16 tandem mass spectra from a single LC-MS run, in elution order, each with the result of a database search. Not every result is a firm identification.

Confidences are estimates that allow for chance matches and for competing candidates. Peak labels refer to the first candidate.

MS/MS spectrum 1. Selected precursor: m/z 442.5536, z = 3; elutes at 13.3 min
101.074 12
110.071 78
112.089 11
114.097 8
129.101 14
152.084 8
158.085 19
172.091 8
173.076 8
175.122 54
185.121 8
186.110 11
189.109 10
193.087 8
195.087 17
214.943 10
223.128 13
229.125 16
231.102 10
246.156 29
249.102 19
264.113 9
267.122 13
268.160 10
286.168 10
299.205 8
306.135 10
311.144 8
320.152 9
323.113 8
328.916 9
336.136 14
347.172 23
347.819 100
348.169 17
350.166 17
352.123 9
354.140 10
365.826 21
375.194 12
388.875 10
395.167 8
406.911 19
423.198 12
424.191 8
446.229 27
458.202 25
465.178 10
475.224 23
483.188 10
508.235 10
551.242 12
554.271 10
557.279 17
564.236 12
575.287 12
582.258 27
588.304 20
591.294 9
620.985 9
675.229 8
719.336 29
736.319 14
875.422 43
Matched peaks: 175.122 (y1 +R), 246.156 (y2 +A), 375.194 (y3 +E), 446.229 (y4 +A), 575.287 (y5 +E), 719.336 (y7 +GS), 875.422 (y9 +GV), 229.125 (y2-NH3), 557.279 (y5-H2O), 395.167 (internal-AEHG), 423.198 (internal-EHGV), 110.071 (imm H)
What it could be:
* IAEHGVGSEAEAR (0.99)
Mass error: +1.4 ppm; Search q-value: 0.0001; From protein: Signal recognition particle receptor FtsY (ftsY, Q8NNW8); Protein positions: 271-283; Order not fixed by the main ion series: I1-H4, G5-V6, G7-S8

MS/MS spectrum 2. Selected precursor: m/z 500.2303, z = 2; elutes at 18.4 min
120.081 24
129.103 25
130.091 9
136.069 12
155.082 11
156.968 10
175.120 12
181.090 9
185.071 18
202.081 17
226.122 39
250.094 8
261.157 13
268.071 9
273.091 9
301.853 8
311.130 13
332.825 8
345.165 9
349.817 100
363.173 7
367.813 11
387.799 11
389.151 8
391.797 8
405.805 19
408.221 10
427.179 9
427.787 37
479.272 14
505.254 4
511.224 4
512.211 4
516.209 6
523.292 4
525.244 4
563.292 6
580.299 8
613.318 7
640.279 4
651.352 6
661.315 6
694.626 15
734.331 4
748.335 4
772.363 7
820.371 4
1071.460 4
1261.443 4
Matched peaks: 261.157 (y2 +NK), 408.221 (y3 +F), 580.299 (y5 +TA), 651.352 (y6 +A), 202.081 (b2 +SN), 129.103 (y1-H2O), 563.292 (y5-NH3), 120.081 (imm F)
What it could be:
* SNM(+15.99)ATAFNK (0.90)
Mass error: -3.1 ppm; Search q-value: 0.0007; From protein: Small ribosomal subunit protein bS20 (rpsT, Q8NN66); Protein positions: 77-85; Order not fixed by the main ion series: S1-N2, T5-A6, N8-K9

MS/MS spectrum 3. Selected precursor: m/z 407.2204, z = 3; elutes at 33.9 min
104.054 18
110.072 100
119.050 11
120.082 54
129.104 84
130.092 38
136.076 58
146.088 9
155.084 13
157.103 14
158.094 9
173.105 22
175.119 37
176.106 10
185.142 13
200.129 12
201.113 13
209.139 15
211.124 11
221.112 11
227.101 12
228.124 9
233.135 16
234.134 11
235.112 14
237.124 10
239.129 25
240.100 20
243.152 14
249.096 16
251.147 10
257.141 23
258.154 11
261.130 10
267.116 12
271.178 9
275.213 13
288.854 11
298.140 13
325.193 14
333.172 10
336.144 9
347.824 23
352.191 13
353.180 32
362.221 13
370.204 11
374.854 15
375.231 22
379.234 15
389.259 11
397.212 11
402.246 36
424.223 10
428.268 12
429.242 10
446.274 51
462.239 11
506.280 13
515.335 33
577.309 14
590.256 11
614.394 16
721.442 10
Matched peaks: 175.119 (y1 +R), 375.231 (y3 +TV), 446.274 (y4 +A), 577.309 (y5 +M), 370.204 (b3 +QQI), 158.094 (y1-NH3), 428.268 (y4-H2O), 429.242 (y4-NH3), 240.100 (b2-NH3), 352.191 (b3-H2O), 353.180 (b3-NH3), 424.223 (b4-NH3), 104.054 (imm M)
What it could be:
* QQIATTMATVR (0.99)
Mass error: +0.3 ppm; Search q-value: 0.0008; From protein: Pyruvate dehydrogenase E1 component (aceE, Q8NNF6); Protein positions: 518-528; Order not fixed by the main ion series: Q1-I3, A4-T6, T9-V10

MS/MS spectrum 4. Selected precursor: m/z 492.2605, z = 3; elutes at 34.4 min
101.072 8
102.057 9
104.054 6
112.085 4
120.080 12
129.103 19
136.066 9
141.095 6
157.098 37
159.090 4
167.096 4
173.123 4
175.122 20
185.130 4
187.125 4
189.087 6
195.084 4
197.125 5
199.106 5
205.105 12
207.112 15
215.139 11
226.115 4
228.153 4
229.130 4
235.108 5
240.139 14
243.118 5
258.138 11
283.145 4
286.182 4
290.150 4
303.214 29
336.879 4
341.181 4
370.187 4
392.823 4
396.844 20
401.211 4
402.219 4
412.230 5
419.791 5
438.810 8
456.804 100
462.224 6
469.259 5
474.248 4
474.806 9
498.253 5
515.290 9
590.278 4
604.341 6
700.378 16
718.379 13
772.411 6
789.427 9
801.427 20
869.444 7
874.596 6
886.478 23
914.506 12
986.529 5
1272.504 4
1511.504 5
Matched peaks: 175.122 (y1 +R), 303.214 (y2 +K), 515.290 (y4 +PD), 700.378 (y6 +GQ), 801.427 (y7 +T), 401.211 (y7++), 914.506 (y8 +L), 286.182 (y2-NH3), 205.105 (a2), 341.181 (internal-PDK), 101.072 (imm Q), 104.054 (imm M)
What it could be:
* TMGSLALTGQPDKR (0.90)
Mass error: -0.9 ppm; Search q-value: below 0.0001; From protein: Acetylornithine aminotransferase (argD, Q59282); Protein positions: 140-153; Order not fixed by the main ion series: T1-A6, G9-Q10, P11-D12

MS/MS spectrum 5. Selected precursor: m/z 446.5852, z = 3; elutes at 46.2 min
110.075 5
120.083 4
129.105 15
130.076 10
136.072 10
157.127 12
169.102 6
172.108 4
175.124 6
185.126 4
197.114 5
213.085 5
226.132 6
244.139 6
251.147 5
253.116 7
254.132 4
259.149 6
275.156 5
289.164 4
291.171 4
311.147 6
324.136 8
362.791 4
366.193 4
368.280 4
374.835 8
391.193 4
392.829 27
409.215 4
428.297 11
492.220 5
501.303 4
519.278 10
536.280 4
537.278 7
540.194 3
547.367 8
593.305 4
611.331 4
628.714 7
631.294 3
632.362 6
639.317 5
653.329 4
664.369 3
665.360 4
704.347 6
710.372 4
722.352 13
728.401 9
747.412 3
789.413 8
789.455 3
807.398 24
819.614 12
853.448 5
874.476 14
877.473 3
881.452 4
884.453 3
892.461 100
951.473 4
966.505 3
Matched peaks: 291.171 (y3 +GSK), 519.278 (y5 +VE), 632.362 (y6 +L), 884.453 (y8 +DH)
What it could be:
* IGVLADHLVEGSK (0.90)
Mass error: -1.0 ppm; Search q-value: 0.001; From protein: DUF3097 domain-containing protein (Cgl1535, Q8NQA3); Protein positions: 167-179; Order not fixed by the main ion series: I1-A5, D6-H7, V9-E10, G11-K13

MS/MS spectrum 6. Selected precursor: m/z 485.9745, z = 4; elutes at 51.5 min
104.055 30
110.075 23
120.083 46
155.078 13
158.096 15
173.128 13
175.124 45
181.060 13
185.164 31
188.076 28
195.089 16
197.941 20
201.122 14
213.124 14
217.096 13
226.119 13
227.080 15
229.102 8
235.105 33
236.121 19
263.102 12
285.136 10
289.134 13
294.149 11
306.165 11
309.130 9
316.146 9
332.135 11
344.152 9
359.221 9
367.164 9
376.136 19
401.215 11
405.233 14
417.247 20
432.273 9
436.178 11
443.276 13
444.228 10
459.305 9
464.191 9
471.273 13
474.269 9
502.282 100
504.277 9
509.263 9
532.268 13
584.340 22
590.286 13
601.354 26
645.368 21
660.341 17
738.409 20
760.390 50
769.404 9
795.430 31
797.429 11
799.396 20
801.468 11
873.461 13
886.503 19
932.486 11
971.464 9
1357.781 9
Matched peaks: 306.165 (y2 +MR), 405.233 (y3 +V), 502.282 (y4 +P), 601.354 (y5 +V), 738.409 (y6 +H), 795.430 (y7 +G), 932.486 (y8 +H), 289.134 (y2-NH3), 309.130 (internal-GNH), 104.055 (imm M), 120.083 (imm F)
What it could be:
* MEDFSLDGNHGHVPVMR (0.90)
Mass error: +1.0 ppm; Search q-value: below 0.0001; From protein: Ribosomal RNA small subunit methyltransferase H (rsmH, Q8NNM7); Protein positions: 1-17; Order not fixed by the main ion series: M1-N9, M16-R17

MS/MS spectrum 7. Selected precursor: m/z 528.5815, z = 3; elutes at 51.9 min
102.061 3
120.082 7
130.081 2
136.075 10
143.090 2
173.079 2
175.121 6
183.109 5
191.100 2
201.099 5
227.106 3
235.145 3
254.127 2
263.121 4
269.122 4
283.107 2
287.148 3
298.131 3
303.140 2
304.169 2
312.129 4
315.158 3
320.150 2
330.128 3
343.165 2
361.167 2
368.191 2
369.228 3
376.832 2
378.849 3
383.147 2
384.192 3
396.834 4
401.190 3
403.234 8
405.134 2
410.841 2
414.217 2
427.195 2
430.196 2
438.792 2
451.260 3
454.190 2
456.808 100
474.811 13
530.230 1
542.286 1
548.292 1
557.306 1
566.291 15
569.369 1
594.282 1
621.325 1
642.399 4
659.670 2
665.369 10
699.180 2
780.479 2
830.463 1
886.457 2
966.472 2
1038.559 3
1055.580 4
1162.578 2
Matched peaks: 175.121 (y1 +R), 304.169 (y2 +E), 403.234 (y3 +V), 566.291 (y4 +Y), 665.369 (y5 +V), 330.128 (b3 +EAE), 548.292 (y4-H2O), 454.190 (b5-H2O), 120.082 (imm F), 136.075 (imm Y)
What it could be:
* EAEAAFGDGAVYVER (0.90)
Mass error: -2.3 ppm; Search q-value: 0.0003; From protein: Pyruvate carboxylase (Cgl0689, H7C7K2); Protein positions: 197-211; Order not fixed by the main ion series: E1-E3, A4-A10

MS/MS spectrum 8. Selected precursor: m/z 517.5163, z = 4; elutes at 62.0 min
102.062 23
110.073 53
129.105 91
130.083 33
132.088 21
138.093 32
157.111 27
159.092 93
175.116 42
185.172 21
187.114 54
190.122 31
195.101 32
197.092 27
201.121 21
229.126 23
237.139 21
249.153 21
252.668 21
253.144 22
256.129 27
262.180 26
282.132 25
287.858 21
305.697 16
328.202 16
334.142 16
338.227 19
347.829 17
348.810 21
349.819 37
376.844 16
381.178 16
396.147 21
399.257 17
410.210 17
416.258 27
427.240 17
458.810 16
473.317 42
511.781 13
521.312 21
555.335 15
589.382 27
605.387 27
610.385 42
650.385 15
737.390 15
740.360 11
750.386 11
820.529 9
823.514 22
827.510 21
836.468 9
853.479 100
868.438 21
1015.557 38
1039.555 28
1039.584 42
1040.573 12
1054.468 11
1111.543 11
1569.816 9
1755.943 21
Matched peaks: 175.116 (y1 +R), 473.317 (y4 +GLK), 610.385 (y5 +H), 305.697 (y5++), 853.479 (y7 +GW), 427.240 (y7++), 1039.555 (y8 +W), 836.468 (y7-NH3), 256.129 (internal-PSA), 110.073 (imm H), 159.092 (imm W)
What it could be:
* GVSTLDEPSAAWGWHGLKR (0.90)
Mass error: +1.3 ppm; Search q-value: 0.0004; From protein: Uncharacterized membrane protein Cgl2017/cg2211 (Cgl2017, Q8NP09); Protein positions: 15-33; Order not fixed by the main ion series: G1-A11, G13-W14, G16-K18

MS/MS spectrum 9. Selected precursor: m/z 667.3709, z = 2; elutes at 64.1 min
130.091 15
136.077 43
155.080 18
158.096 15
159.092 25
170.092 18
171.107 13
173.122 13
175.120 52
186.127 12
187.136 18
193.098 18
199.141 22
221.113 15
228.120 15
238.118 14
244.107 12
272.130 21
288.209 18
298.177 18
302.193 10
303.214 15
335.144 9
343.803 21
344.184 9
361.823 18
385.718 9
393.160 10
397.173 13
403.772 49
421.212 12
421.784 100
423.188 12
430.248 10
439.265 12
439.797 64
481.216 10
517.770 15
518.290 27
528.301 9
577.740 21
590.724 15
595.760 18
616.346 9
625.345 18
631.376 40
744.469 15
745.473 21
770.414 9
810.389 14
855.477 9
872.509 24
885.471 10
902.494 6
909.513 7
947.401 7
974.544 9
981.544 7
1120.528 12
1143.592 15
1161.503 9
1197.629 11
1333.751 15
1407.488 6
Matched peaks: 175.120 (y1 +R), 288.209 (y2 +L), 518.290 (y4 +TE), 631.376 (y5 +L), 744.469 (y6 +L), 872.509 (y7 +Q), 855.477 (y7-NH3), 155.080 (b2-H2O)
What it could be:
* ATSTTQLLTELR (0.99)
Mass error: +1.8 ppm; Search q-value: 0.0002; From protein: Beta-N-acetylglucosaminidase (Cgl0784, Q8NS95); Protein positions: 141-152; Order not fixed by the main ion series: A1-T5, T9-E10

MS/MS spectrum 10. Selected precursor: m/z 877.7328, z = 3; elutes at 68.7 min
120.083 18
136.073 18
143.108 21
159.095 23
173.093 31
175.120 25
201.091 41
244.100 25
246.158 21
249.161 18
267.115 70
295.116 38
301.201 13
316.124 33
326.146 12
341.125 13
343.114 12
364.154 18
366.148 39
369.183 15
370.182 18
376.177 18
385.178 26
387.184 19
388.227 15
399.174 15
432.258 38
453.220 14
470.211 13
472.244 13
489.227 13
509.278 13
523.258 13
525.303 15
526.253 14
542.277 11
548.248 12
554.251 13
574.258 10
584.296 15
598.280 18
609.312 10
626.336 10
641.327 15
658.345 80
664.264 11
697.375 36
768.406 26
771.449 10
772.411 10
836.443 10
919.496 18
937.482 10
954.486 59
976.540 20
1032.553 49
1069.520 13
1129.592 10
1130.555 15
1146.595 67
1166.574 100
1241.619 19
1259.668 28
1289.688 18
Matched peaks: 175.120 (y1 +R), 388.227 (y3 +NV), 626.336 (y5 +TH), 697.375 (y6 +A), 768.406 (y7 +A), 954.486 (y8 +W), 1069.520 (y9 +D), 1166.574 (y10 +P), 201.091 (b2 +AE), 609.312 (y5-NH3), 937.482 (y8-NH3), 526.253 (y9-H2O++), 173.093 (a2), 120.083 (imm F), 159.095 (imm W)
What it could be:
* AEDVAGTWTGFSQDPDWAATHNVR (0.90)
Mass error: -0.8 ppm; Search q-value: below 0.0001; From protein: ATP synthase gamma chain (atpG, Q79VG6); Protein positions: 130-153; Order not fixed by the main ion series: A1-E2, D3-D14, T20-H21, N22-V23
Likely interfering peptide: MYAEINGGFIPEGTVR (2+, m/z 877.43): 366.148 (b3), 432.258 (y4), 1032.553 (y10), 1146.595 (y11), 1259.668 (y12)

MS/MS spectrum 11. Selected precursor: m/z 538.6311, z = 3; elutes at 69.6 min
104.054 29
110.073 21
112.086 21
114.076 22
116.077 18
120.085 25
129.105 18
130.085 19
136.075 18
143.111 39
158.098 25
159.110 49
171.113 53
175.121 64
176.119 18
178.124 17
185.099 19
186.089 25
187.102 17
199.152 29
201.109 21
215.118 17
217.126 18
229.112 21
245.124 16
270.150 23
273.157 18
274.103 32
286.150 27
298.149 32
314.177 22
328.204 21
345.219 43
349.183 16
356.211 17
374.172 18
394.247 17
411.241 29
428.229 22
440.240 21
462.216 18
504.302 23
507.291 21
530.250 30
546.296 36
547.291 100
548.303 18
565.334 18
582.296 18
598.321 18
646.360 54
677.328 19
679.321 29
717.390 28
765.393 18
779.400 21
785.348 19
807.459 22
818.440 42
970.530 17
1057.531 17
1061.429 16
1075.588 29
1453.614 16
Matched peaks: 175.121 (y1 +R), 345.219 (y3 +AV), 547.291 (y5 +SD), 646.360 (y6 +V), 717.390 (y7 +A), 818.440 (y8 +T), 328.204 (y3-NH3), 530.250 (y5-NH3), 970.530 (y10-H2O), 807.459 (prec++)
What it could be:
* VVGQLEAVTAVSDAVR (0.90)
Mass error: -4.3 ppm; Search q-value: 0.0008; From protein: Chaperone protein ClpB (clpB, P53532); Protein positions: 573-588; Order not fixed by the main ion series: V1-V8, S12-D13, A14-V15

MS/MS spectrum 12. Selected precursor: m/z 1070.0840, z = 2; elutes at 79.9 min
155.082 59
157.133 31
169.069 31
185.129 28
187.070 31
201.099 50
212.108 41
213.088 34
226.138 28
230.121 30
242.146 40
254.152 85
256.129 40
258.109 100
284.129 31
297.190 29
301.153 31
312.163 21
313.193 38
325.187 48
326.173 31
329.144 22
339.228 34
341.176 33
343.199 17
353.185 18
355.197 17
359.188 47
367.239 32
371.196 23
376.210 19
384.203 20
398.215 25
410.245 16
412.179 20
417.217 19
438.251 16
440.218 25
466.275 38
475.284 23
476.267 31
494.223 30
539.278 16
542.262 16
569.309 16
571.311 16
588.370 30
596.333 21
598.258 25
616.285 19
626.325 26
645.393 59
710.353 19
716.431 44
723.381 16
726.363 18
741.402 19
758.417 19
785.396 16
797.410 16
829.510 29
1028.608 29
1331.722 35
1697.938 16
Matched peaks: 475.284 (y4), 588.370 (y5 +L), 645.393 (y6 +G), 716.431 (y7 +A), 829.510 (y8 +L), 1028.608 (y10 +AQ), 1331.722 (y13 +SES), 1697.938 (y17), 187.070 (b2 +EG), 258.109 (b3 +A), 371.196 (b4 +L), 539.278 (b6 +AP), 359.188 (y3-NH3), 353.185 (b4-H2O), 343.199 (a4), 325.187 (internal-APGV)
What it could be:
* EGALAPGVISESAQLAGLVQTK (0.99)
Mass error: -2.3 ppm; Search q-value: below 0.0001; From protein: DUF3052 domain-containing protein (Cgl2246, Q8NNF8); Protein positions: 102-123; Order not fixed by the main ion series: E1-G2, G7-I9, S10-S12, A13-Q14, V19-K22

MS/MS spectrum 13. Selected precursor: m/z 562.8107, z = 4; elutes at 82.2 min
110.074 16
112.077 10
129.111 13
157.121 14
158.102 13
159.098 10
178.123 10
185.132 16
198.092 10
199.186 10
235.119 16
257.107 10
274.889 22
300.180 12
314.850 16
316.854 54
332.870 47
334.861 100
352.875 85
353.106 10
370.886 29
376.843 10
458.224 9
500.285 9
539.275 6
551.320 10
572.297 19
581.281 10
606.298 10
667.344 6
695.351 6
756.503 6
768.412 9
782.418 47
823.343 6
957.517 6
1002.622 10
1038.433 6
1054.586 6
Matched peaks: 572.297 (y4), 782.418 (y6 +PI), 185.132 (b2 +LA), 110.074 (imm H)
What it could be:
* LAIGSALFGVIHATDPIPHYR (0.60)

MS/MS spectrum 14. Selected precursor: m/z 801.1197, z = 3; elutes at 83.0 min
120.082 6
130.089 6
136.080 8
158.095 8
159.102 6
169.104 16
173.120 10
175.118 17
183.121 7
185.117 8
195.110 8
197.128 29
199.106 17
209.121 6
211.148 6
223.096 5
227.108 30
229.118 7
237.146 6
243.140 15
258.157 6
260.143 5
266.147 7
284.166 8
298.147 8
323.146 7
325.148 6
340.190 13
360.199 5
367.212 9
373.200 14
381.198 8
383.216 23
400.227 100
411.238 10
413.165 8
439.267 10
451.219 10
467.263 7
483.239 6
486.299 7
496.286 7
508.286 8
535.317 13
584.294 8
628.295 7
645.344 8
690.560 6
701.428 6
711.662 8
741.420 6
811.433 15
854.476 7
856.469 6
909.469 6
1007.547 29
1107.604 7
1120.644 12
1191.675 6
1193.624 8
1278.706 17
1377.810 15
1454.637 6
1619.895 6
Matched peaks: 175.118 (y1 +R), 400.227 (y4 +PGA), 1191.675 (b12), 158.095 (y1-NH3), 1193.624 (y11-NH3), 197.128 (b2-H2O), 340.190 (internal-PEI)
What it could be:
* ITAPEIVSALPVPLIDRTDPGAR (0.60)

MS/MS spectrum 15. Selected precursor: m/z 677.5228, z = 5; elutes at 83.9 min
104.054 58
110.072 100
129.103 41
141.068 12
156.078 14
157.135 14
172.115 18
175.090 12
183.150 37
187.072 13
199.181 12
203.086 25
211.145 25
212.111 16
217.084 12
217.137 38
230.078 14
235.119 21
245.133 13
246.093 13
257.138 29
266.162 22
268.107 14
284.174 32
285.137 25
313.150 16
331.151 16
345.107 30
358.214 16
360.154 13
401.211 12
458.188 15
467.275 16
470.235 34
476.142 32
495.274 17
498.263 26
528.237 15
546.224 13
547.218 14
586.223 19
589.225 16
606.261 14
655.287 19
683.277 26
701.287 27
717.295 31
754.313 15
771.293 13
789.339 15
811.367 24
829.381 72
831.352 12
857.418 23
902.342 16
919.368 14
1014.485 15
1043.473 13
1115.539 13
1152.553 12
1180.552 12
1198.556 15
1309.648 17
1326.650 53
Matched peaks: 284.174 (y2 +HK), 470.235 (y4 +GE), 829.381 (y7 +PFD), 1014.485 (y9 +GK), 1115.539 (y10 +T), 1326.650 (y12 +PN), 246.093 (b2 +MN), 476.142 (b4 +DD), 589.225 (b5 +L), 717.295 (b6 +Q), 919.368 (b8 +MA), 129.103 (y1-H2O), 266.162 (y2-H2O), 811.367 (y7-H2O), 902.342 (b8-NH3), 313.150 (internal-PNT), 358.214 (internal-MIL), 360.154 (internal-PFD), 401.211 (internal-NTGK), 458.188 (internal-NDDL), 495.274 (internal-PIFH), 498.263 (internal-PNTGK), 683.277 (internal-PFDGEH), 104.054 (imm M), 110.072 (imm H)
What it could be:
* MNDDLQMAMILADTPIFHPNTGKPFDGEHK (0.90)
Mass error: -0.2 ppm; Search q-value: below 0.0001; From protein: Biotin synthase auxiliary protein (Cgl0073, Q8NU67); Protein positions: 1-30; Order not fixed by the main ion series: M1-N2, M7-A8, M9-H18, P19-N20, G22-K23, P24-D26, G27-E28, H29-K30

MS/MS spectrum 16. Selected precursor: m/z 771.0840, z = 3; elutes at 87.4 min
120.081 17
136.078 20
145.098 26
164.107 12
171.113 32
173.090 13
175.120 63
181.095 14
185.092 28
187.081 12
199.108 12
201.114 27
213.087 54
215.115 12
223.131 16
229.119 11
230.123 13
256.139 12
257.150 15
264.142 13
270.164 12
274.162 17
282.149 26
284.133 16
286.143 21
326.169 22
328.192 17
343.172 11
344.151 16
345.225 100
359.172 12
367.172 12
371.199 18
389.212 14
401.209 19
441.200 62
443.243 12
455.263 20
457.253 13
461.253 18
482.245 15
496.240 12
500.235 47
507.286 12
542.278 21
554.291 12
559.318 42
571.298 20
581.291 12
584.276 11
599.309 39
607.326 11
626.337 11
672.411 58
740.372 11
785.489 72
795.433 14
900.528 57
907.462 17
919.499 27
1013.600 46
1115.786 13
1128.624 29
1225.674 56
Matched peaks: 175.120 (y1 +R), 345.225 (y3 +AV), 559.318 (y5 +VD), 672.411 (y6 +I), 785.489 (y7 +I), 900.528 (y8 +D), 1013.600 (y9 +L), 1128.624 (y10 +D), 1225.674 (y11 +P), 173.090 (b2 +TA), 371.199 (b4 +PT), 328.192 (y3-NH3), 145.098 (a2), 286.143 (internal-VDA), 326.169 (internal-PDL), 441.200 (internal-PDLD), 500.235 (internal-PTTAE)
What it could be:
* TAPTTAEVLTTPDLDIIVDAVR (0.99)
Mass error: -0.7 ppm; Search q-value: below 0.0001; From protein: FAD/FMN-containing dehydrogenases (Cgl0190, Q8NTW2); Protein positions: 33-54; Order not fixed by the main ion series: T1-A2, P3-T4, T5-T11, V18-D19, A20-V21

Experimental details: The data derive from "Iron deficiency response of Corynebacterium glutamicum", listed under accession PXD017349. Taxon: Corynebacterium glutamicum ATCC 13032. The digest was prepared with trypsin. Instrument of acquisition: TripleTOF 6600.